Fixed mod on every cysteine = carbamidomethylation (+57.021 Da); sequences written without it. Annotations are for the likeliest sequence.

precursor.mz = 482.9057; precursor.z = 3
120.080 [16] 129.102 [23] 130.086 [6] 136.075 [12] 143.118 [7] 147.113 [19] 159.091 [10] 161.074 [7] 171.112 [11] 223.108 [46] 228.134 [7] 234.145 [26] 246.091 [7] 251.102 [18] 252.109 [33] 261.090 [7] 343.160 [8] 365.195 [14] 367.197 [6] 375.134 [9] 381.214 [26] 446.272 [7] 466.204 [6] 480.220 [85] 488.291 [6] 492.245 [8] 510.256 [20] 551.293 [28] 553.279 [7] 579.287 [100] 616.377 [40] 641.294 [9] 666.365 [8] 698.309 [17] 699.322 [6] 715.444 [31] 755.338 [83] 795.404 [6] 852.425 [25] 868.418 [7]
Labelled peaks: 120.080 [imm F], 129.102 [y1-H2O], 130.086 [y1-NH3], 143.118 [LG-CO internal], 147.113 [y1], 171.112 [LG internal], 228.134 [NI internal], 234.145 [y2], 246.091 [GGM internal], 252.109 [b2], 261.090 [ME internal], 343.160 [NID internal], 365.195 [b3], 375.134 [GGME internal], 381.214 [y3], 480.220 [b4], 492.245 [y4-H2O], 510.256 [y4], 551.293 [a5], 579.287 [b5], 641.294 [y5], 698.309 [y6], 755.338 [y7], 868.418 [y8]
Best candidate: HNIDVLGGMEFSK [confident, 99%]
Modified residues: none
Formula: C63H99N17O20S
Calculated mass: 1445.6973 Da
Mass error: -1.4 ppm
Share of listed intensity explained: 71%
Measured neutral mass: 1445.695 Da
Order not shown by the fragments: H1-N2

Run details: Digestion enzyme: trypsin. MS instrument: Q Exactive HF | fragmentation: HCD.